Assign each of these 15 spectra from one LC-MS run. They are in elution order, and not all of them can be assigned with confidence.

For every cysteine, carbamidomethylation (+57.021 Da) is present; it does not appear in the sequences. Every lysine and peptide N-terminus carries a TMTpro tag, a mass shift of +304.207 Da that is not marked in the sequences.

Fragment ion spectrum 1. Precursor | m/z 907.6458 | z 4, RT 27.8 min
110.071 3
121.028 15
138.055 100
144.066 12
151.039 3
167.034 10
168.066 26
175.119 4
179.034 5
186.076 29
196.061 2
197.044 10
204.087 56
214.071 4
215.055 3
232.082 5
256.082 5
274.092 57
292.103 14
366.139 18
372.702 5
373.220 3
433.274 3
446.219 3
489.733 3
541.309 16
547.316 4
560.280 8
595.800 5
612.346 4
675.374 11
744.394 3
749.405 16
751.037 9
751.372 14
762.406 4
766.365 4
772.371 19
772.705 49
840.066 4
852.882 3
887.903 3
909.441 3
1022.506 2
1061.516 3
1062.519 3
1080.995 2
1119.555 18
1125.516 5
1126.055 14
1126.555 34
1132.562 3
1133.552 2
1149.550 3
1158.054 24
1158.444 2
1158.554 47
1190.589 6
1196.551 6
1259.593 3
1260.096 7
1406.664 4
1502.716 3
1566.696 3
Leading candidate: GAGGQSM[Oxidation]SEAPTGDHAPAPTR with O-linked sugar of composition HexNAc2Hex2NeuAc2 (+1312.455 Da) (unlocalised) 0.90
Matched peaks: H immonium 110.071, ox HexNAc fragment 138.055, ox HexNAc fragment 144.066, ox HexNAc-2H2O 168.066, y1 175.119, ox HexNAc-H2O 186.076, ox HexNAc 204.087, ox NeuAc-H2O 274.092, ox NeuAc 292.103, ox HexHexNAc 366.139, y3 373.220, b2 433.274, y5 541.309, b4 547.316, y11++ 560.280, y12++ 595.800, y6 612.346, b5 675.374, b6-H2O 744.394, y7 749.405, b6 762.406, Y0+++ 772.371, Y0+++ iso1 772.705, Y1+++ 840.066, b16++ 887.903, b7 909.441, y10 1022.506, b9-CH4SO 1061.516, b9-CH4SO iso1 1062.519, y11 1119.555, b9 1125.516, b10-CH4SO 1132.562, Y0++ 1158.054, Y0++ iso1 1158.554, y12 1190.589, b10 1196.551, Y1++ 1259.593, Y1++ iso1 1260.096, y14 1406.664, b14 1566.696

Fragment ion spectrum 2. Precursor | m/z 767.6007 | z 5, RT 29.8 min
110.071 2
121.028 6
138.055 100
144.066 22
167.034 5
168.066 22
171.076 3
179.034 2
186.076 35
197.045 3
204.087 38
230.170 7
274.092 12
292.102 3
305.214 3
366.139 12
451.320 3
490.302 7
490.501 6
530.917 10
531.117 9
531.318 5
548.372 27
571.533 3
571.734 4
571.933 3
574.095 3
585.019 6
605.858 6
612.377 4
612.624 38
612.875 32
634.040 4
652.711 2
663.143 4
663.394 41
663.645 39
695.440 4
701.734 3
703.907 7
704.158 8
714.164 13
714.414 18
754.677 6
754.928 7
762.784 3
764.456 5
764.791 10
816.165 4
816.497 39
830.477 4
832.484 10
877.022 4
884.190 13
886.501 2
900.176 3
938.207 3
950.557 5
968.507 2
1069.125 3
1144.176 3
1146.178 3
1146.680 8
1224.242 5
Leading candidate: KEESTKHFPK + O-linked sugar of composition HexNAc3Hex3NeuAc1 (+1386.492 Da) (site open) 0.90
Matched peaks: H immonium 110.071, ox HexNAc fragment 138.055, ox HexNAc fragment 144.066, ox HexNAc-2H2O 168.066, ox HexNAc-H2O 186.076, ox HexNAc 204.087, ox NeuAc-H2O 274.092, ox NeuAc 292.102, tag ion 305.214, ox HexHexNAc 366.139, y1 451.320, Y0^5 490.302, Y0^5 iso1 490.501, Y1^5 530.917, Y1^5 iso1 531.117, Y1^5 iso2 531.318, y2 548.372, b7+++ 585.019, Y0++++ 612.624, Y0++++ iso1 612.875, b8+++ 634.040, Y1++++ 663.394, Y1++++ iso1 663.645, y3 695.440, Y0+++ 816.497, b7++ 877.022, Y1+++ 884.190, b8++ 950.557, Y0++ 1224.242

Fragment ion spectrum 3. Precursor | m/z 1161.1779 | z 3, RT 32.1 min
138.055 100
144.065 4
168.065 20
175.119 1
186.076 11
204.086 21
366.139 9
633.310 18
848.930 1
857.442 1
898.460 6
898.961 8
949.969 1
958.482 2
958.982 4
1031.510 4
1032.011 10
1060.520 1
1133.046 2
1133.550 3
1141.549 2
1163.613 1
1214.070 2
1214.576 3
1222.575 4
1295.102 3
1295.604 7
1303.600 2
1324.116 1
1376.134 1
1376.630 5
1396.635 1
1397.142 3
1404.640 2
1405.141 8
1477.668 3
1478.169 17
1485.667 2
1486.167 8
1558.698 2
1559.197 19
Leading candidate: unidentified

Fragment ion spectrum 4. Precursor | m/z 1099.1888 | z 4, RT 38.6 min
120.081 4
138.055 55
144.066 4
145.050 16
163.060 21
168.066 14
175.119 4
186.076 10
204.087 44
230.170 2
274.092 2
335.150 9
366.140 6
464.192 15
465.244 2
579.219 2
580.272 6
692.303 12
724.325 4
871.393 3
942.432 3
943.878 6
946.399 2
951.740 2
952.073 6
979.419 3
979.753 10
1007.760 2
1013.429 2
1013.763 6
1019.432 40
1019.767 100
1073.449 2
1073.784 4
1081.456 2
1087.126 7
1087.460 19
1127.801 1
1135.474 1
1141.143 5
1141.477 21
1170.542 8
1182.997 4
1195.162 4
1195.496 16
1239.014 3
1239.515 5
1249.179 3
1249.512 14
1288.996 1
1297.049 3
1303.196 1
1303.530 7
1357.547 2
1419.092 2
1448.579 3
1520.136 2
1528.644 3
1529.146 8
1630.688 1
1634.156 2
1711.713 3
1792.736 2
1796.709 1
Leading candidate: CDSGFALDSEERN[Glycan:HexNAc2Hex7]CTDIDECR 0.90
Matched peaks: F immonium 120.081, ox HexNAc fragment 138.055, ox HexNAc fragment 144.066, ox HexNAc-2H2O 168.066, y1 175.119, ox HexNAc-H2O 186.076, ox HexNAc 204.087, y2 335.150, ox HexHexNAc 366.140, y3 464.192, b1 465.244, y4 579.219, b2 580.272, y5 692.303, b4 724.325, b5 871.393, b6 942.432, Y0+++ 951.740, Y0+++ iso1 952.073, Y1+++ 1019.432, Y1+++ iso1 1019.767, b16++ 1081.456, Y2+++ 1087.126, Y2+++ iso1 1087.460, Y3+++ 1141.143, b8 1170.542, Y4+++ 1195.162, Y5+++ 1249.179, Y1++ 1528.644, Y1++ iso1 1529.146

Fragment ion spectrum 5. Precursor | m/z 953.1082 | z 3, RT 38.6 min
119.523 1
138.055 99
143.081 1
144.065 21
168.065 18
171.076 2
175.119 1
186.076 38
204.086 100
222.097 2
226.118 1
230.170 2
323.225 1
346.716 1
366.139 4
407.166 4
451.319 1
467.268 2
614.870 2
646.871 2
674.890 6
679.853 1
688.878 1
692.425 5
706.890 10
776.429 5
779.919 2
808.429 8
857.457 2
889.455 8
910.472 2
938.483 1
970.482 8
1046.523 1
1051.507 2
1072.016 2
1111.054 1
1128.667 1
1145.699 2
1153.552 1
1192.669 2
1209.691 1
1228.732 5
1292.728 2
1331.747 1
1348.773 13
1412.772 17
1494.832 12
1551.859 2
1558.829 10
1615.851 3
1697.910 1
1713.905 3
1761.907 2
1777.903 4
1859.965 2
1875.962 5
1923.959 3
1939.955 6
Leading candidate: unassigned

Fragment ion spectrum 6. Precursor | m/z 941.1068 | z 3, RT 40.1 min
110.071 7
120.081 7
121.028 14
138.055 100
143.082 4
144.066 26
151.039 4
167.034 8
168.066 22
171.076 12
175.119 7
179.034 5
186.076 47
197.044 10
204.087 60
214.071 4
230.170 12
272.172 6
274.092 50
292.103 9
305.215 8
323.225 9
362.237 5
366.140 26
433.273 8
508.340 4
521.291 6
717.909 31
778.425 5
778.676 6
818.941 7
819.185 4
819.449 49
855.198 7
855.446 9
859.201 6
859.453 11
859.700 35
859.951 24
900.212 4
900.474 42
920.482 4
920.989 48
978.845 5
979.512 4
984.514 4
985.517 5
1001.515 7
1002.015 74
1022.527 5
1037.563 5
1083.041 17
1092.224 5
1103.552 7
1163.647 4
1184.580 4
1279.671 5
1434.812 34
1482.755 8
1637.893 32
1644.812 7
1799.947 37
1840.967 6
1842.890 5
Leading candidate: unknown

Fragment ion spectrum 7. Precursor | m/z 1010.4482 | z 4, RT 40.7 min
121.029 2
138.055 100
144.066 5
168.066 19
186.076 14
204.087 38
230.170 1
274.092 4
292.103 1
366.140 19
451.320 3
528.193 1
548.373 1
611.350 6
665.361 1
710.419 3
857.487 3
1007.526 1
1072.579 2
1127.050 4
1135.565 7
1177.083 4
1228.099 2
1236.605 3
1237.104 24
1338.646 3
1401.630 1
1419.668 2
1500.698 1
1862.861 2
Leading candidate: TCVSNCTASQFVCK with an N-glycan of about 1769 Da, composition not settled 0.90
Matched peaks: ox HexNAc fragment 138.055, ox HexNAc fragment 144.066, ox HexNAc-2H2O 168.066, ox HexNAc-H2O 186.076, ox HexNAc 204.087, ox HexHexNAc 366.140, y1 451.320, ox Hex2HexNAc 528.193, y2 611.350, b3 665.361, y3 710.419, y4 857.487, y6 1072.579, Y0++ 1135.565, Y1++ 1237.104, Y2++ 1338.646, Y3++ 1419.668

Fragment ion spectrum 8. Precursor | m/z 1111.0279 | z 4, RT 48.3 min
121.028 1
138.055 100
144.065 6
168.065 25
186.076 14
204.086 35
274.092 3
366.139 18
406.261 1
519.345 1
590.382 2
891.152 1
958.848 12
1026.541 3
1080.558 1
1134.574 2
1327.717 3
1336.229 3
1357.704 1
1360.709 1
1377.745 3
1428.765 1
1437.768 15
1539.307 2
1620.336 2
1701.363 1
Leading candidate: not identified

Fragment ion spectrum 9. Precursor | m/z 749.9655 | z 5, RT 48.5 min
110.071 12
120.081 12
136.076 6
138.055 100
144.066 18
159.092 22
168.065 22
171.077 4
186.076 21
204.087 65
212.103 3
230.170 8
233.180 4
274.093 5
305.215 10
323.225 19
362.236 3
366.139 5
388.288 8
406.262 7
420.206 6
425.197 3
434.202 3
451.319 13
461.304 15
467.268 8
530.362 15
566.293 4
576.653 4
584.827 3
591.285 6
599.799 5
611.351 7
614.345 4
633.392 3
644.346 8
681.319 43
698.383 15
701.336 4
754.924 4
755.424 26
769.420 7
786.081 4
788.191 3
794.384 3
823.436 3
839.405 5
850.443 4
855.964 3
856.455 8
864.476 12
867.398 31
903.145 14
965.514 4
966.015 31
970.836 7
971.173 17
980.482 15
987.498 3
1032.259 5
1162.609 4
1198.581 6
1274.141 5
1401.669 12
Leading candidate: TCDWLPKPNMSASCK carrying about 1038 Da of N-glycan of unsettled composition 0.90
Matched peaks: ox HexNAc fragment 138.055, ox HexNAc fragment 144.066, W immonium 159.092, ox HexNAc-2H2O 168.065, ox HexNAc-H2O 186.076, ox HexNAc 204.087, int(PN) 212.103, tag ion 305.215, ox HexHexNAc 366.139, b1 406.262, y1 451.319, int(PK) 530.362, b2 566.293, y10+++ 576.653, y8-NH3++ 591.285, y8++ 599.799, y2 611.351, y11+++ 614.345, b3 681.319, y3 698.383, b7++ 755.424, y4 769.420, a4 839.405, y10-NH3++ 855.964, y5 856.455, y10++ 864.476, b4 867.398, Y0+++ 903.145, Y1+++ 970.836, Y1+++ iso1 971.173, b5 980.482, y6 987.498, y8 1198.581

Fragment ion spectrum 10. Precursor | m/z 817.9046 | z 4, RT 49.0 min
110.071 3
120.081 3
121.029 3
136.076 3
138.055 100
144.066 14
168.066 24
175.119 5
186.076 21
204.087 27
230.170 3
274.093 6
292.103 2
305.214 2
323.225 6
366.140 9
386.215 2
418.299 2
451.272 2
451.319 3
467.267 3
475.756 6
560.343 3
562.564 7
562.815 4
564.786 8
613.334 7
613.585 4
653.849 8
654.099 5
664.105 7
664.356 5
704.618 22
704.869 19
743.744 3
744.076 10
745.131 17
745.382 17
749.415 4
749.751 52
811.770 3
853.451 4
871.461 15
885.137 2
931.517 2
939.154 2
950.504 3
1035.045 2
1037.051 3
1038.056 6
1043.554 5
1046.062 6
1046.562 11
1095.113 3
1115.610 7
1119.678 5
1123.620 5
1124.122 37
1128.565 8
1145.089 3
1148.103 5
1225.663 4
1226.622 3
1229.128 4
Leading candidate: unassigned

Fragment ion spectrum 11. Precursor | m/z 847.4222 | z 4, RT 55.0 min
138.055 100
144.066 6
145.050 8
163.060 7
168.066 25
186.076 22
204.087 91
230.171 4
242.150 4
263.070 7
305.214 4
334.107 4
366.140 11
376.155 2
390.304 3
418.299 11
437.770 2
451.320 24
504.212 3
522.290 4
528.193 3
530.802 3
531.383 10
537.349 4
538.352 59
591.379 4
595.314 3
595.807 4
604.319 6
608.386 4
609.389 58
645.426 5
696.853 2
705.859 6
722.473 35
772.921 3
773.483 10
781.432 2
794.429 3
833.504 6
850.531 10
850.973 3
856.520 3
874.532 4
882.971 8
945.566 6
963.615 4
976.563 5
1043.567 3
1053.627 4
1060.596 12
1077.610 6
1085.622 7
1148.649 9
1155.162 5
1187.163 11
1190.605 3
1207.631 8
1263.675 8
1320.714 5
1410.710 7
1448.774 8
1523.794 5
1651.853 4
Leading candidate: ILN[Glycan:HexNAc2Hex5]QTADM[Oxidation]LQLASK 0.90
Matched peaks: ox HexNAc fragment 138.055, ox HexNAc fragment 144.066, ox HexNAc-2H2O 168.066, ox HexNAc-H2O 186.076, ox HexNAc 204.087, int(LQ) 242.150, int(DM[Oxidation]) 263.070, tag ion 305.214, int(ADM[Oxidation]) 334.107, ox HexHexNAc 366.140, int(DM[Oxidation]L) 376.155, a1 390.304, b1 418.299, y1 451.320, int(DM[Oxidation]LQ) 504.212, ox Hex2HexNAc 528.193, b2 531.383, y2 538.352, y3-H2O 591.379, y3 609.389, b3 645.426, y4 722.473, b4 773.483, y5-NH3 833.504, y5 850.531, b5-H2O 856.520, b5 874.532, b6 945.566, y6 963.615, b7-NH3 1043.567, b7 1060.596, Y0++ 1085.622, Y1++ 1187.163, b8-NH3 1190.605, b8 1207.631, b9 1320.714, b10 1448.774

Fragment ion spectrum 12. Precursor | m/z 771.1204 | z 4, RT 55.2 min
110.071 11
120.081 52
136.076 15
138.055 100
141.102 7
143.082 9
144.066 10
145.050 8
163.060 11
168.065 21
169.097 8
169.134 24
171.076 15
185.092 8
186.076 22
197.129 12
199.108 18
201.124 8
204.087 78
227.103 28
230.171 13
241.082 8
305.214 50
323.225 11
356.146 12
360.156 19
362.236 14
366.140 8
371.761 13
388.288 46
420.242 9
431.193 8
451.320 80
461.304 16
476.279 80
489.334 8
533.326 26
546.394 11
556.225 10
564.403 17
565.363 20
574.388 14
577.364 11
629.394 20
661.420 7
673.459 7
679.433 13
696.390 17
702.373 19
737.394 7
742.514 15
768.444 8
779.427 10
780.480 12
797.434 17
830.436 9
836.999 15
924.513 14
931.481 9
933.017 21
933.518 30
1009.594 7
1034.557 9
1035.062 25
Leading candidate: DIYTFDGALN[Glycan:HexNAc2Hex5]K 0.90
Matched peaks: F immonium 120.081, Y immonium 136.076, ox HexNAc fragment 138.055, ox HexNAc fragment 144.066, ox HexNAc-2H2O 168.065, ox HexNAc-H2O 186.076, ox HexNAc 204.087, tag ion 305.214, ox HexHexNAc 366.140, b1 420.242, y1 451.320, b2 533.326, y2 565.363, y3-NH3 661.420, b3 696.390, b4-H2O 779.427, b4 797.434, Y0++ 933.017, Y0++ iso1 933.518, Y1++ 1034.557

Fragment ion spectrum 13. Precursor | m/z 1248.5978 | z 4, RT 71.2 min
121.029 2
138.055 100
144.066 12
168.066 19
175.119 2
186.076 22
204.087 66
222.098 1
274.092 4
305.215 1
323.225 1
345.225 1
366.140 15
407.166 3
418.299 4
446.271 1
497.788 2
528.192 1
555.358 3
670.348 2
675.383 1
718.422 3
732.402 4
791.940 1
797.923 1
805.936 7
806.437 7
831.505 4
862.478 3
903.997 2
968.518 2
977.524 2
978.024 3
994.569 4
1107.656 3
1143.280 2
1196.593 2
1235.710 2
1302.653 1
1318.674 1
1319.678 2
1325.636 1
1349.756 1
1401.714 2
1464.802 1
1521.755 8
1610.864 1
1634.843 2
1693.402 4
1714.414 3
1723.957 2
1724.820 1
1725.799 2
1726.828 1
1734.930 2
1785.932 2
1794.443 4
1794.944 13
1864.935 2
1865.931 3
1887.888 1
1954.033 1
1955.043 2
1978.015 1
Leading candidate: unidentified

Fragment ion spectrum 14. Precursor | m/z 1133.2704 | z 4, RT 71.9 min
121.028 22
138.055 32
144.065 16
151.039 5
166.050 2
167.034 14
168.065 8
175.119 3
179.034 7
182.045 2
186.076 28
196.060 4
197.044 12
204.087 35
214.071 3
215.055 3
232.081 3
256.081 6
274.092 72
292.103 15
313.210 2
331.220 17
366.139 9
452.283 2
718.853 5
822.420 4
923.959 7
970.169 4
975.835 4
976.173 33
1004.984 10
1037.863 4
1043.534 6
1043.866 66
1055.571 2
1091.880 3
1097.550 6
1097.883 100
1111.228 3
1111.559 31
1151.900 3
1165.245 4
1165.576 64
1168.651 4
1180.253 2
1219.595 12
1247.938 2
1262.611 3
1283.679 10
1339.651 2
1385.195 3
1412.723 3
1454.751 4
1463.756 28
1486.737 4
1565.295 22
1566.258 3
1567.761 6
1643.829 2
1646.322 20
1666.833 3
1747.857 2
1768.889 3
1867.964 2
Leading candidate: unidentified

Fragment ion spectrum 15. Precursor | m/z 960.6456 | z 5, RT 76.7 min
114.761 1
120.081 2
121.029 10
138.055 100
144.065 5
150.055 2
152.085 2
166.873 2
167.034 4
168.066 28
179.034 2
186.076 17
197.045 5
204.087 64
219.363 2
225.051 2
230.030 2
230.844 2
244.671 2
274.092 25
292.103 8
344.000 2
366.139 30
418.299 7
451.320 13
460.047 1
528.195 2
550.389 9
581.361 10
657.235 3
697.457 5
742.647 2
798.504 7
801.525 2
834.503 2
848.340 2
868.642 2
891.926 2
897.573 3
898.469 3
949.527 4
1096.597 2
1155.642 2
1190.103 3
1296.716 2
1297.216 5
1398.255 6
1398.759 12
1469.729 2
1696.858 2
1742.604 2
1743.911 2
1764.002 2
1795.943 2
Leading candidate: IYPGVDFGGEELN[Glycan:HexNAc4Hex5NeuAc2]VTFVK via the M+2 peak 0.90
Matched peaks: F immonium 120.081, ox HexNAc fragment 138.055, ox HexNAc fragment 144.065, ox HexNAc-2H2O 168.066, ox HexNAc-H2O 186.076, ox HexNAc 204.087, ox NeuAc-H2O 274.092, ox NeuAc 292.103, ox HexHexNAc 366.139, b1 418.299, y1 451.320, ox Hex2HexNAc 528.195, y2 550.389, b2 581.361, ox HexHexNAcNeuAc 657.235, y3 697.457, y4 798.504, b5 834.503, y5 897.573, b6 949.527, b7 1096.597, Y0++ 1296.716, Y0++ iso1 1297.216, Y1++ 1398.255, Y1++ iso1 1398.759

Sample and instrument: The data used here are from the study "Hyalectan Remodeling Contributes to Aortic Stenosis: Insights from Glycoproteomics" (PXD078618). Source species: Homo sapiens. Sample details: material: aortic valve leaflet; extract: guanidine HCl extract, glycopeptide enriched (HILIC-Z); multiplexed groups: control valve, noncalcified and calcified regions of diseased valve, pooled reference. Proteins were cut into peptides with trypsin. Acquired on Orbitrap Ascend with HCD.